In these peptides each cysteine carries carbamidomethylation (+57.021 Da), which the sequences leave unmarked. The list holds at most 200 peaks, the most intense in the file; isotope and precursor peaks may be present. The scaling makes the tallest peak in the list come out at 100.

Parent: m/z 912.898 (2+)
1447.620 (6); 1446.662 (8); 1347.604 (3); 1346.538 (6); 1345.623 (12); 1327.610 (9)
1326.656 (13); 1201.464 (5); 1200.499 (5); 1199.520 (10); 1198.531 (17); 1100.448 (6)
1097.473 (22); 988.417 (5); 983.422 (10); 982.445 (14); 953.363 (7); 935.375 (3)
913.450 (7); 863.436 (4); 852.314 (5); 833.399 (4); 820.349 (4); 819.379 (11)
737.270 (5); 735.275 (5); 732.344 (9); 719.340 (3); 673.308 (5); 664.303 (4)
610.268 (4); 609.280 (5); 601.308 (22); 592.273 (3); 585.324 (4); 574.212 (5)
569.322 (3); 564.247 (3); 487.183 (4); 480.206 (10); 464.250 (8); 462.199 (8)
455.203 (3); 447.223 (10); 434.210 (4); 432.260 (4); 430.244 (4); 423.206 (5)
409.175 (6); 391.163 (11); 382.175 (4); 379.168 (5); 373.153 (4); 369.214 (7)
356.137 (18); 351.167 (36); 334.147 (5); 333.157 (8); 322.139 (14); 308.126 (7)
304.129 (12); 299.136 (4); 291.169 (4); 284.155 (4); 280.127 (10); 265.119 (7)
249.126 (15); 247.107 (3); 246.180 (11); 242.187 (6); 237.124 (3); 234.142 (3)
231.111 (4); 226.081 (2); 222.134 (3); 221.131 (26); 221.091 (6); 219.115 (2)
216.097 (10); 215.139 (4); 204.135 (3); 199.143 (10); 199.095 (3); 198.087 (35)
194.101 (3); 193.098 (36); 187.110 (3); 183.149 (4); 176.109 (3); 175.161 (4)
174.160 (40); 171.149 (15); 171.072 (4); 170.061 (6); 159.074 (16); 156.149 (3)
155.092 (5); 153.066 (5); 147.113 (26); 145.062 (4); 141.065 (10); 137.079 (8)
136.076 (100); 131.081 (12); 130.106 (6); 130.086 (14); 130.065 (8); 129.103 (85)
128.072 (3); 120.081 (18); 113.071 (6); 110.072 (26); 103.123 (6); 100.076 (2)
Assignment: ASGYTFTDYAM[Oxidation]HW[Dioxidation]VK (90%)
Formula: C83H113N19O26S | Explained intensity: 55% | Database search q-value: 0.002 | Observed mass: 1823.781 Da
Identified fragments:
immonium Y	136.076
y1-H2O	129.103
a4	351.167
b3-H2O	198.087
immonium H	110.072
y1	147.113
y8	1097.473
y4	601.308
immonium F	120.081
internal-AM[Oxidation]H	356.137
y9	1198.531
b2	159.074
y1-NH3	130.086
internal-GYT	322.139
y7	982.445
a2	131.081
internal-GYT-H2O	304.129
y6	819.379
y2	246.180
b2-H2O	141.065
b5	480.206
y3-NH3	447.223
b3	216.097
y11	1446.662
b5-H2O	462.199
immonium Y isotope	137.079
y3	464.250
internal-SGY	308.126
y1-H2O isotope	130.106
internal-SGYT	409.175
internal-AM[Oxidation]HW[Dioxidation]	574.212
b9-H2O	988.417
y10++	673.308
b4	379.168
y10-H2O++	664.303
internal-HW[Dioxidation]V	455.203

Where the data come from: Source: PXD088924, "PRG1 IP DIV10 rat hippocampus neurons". The sample was sourced from Rattus norvegicus. Sample details: material: primary hippocampal neurons, immunoprecipitate; time: 10 days in vitro. Peptides were produced with trypsin as the protease. MS instrument: Q Exactive HF-X. Charge deconvolution was applied to those fragments whose charge was readable.